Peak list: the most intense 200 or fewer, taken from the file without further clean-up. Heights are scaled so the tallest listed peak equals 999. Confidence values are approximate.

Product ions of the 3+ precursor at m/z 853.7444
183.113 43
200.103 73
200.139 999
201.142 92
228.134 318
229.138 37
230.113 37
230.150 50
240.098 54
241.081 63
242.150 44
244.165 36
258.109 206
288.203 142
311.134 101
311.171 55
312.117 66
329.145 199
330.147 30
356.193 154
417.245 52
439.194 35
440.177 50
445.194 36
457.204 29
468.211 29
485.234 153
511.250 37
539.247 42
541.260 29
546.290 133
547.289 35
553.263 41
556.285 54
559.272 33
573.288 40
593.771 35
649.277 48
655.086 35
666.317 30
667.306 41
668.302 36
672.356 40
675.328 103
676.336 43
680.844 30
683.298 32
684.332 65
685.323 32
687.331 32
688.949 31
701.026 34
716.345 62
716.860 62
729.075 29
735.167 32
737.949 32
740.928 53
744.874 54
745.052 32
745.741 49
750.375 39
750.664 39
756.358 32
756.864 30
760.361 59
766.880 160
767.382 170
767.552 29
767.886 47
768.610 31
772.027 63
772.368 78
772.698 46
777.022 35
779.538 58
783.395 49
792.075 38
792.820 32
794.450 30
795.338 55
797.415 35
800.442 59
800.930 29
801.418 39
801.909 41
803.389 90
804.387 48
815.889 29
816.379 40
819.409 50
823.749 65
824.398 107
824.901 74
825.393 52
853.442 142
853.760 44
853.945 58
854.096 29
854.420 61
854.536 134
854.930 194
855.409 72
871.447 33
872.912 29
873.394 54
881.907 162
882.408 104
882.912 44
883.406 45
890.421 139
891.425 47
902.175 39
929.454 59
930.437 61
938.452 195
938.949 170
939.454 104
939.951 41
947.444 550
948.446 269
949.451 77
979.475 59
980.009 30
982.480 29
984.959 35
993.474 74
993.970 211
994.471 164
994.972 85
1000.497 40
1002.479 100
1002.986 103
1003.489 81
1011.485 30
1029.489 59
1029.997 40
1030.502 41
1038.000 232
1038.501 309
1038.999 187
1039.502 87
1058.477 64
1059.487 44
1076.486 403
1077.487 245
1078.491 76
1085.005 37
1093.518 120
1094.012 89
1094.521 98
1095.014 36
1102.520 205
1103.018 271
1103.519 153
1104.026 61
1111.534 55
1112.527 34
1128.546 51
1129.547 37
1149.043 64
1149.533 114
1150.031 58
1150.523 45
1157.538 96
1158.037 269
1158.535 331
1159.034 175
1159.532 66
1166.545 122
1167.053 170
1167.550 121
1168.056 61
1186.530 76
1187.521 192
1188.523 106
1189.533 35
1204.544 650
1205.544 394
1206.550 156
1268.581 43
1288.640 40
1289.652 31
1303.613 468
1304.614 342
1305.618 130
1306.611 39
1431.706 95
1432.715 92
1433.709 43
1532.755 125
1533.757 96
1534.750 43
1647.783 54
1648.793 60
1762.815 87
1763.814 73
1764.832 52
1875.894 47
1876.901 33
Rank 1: [Carbamidomethyl]-GLQEAQLDDTKVQEGSQEEELR - 0.60
Ion assignments:
288.203	y2 +LR
417.245	y3 +E
546.290	y4 +E
675.328	y5 +E
803.389	y6 +Q
890.421	y7 +S
947.444	y8 +G
1076.486	y9 +E
1204.544	y10 +Q
1303.613	y11 +V
1431.706	y12 +K
1532.755	y13 +T
766.880	y13++
1647.783	y14 +D
824.398	y14++
1762.815	y15 +D
881.907	y15++
1875.894	y16 +L
938.452	y16++
1002.479	y17++ +Q
1038.000	y18++ +A
1102.520	y19++ +E
1166.545	y20++ +Q
228.134	b2 +[Carbamidomethyl]-GL
356.193	b3 +Q
485.234	b4 +E
684.332	b6 +AQ
797.415	b7 +L
873.394	y7-NH3
1058.477	y9-H2O
1186.530	y10-H2O
1187.521	y10-NH3
593.771	y10-H2O++
815.889	y14-NH3++
929.454	y16-H2O++
993.474	y17-H2O++
993.970	y17-NH3++
1029.489	y18-NH3++
1093.518	y19-H2O++
1157.538	y20-H2O++
1158.037	y20-NH3++
468.211	b4-NH3
539.247	b5-NH3
666.317	b6-H2O
667.306	b6-NH3
200.139	a2
200.103	internal AQ
230.113	internal QE-CO
230.150	internal TK
240.098	internal QE-H2O
242.150	internal LQ
258.109	internal QE
311.134	internal QEA-H2O
329.145	internal QEA
445.194	internal LDDT
457.204	internal QEAQ
201.142	a2 isotope
229.138	b2 isotope
330.147	internal QEA isotope
547.289	y4 isotope
676.336	y5 isotope
767.382	y13++ isotope
767.886	y13++ 2nd isotope
804.387	y6 isotope
824.901	y14++ isotope
882.408	y15++ isotope
882.912	y15++ 2nd isotope
883.406	y15++ 3rd isotope
891.425	y7 isotope
938.949	y16++ isotope
939.454	y16++ 2nd isotope
939.951	y16++ 3rd isotope
948.446	y8 isotope
949.451	y8 2nd isotope
994.471	y17-NH3++ isotope
994.972	y17-NH3++ 2nd isotope
1002.986	y17++ isotope
1003.489	y17++ 2nd isotope
1029.997	y18-NH3++ isotope
1030.502	y18-NH3++ 2nd isotope
1038.501	y18++ isotope
1038.999	y18++ 2nd isotope
1039.502	y18++ 3rd isotope
1059.487	y9-H2O isotope
1077.487	y9 isotope
1078.491	y9 2nd isotope
1094.012	y19-H2O++ isotope
1094.521	y19-H2O++ 2nd isotope
1095.014	y19-H2O++ 3rd isotope
1103.018	y19++ isotope
1103.519	y19++ 2nd isotope
1104.026	y19++ 3rd isotope
1158.535	y20-NH3++ isotope
1159.034	y20-NH3++ 2nd isotope
1159.532	y20-NH3++ 3rd isotope
1167.053	y20++ isotope
1167.550	y20++ 2nd isotope
1168.056	y20++ 3rd isotope
1188.523	y10-NH3 isotope
1189.533	y10-NH3 2nd isotope
1205.544	y10 isotope
1206.550	y10 2nd isotope
1304.614	y11 isotope
1305.618	y11 2nd isotope
1306.611	y11 3rd isotope
1432.715	y12 isotope
1433.709	y12 2nd isotope
1533.757	y13 isotope
1534.750	y13 2nd isotope
1648.793	y14 isotope
1763.814	y15 isotope
1764.832	y15 2nd isotope
1876.901	y16 isotope

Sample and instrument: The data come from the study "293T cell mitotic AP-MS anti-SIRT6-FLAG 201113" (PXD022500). Taxonomy: Homo sapiens. Recorded for this sample: strain: HEK293T; material: cells; treatment: paclitaxel (mitotic arrest); time: mitosis; medium: DMEM with 10% fetal bovine serum; extract: anti-FLAG immunoprecipitation, in-gel digest. The enzyme used for digestion was trypsin. Acquired on Q Exactive HF with HCD.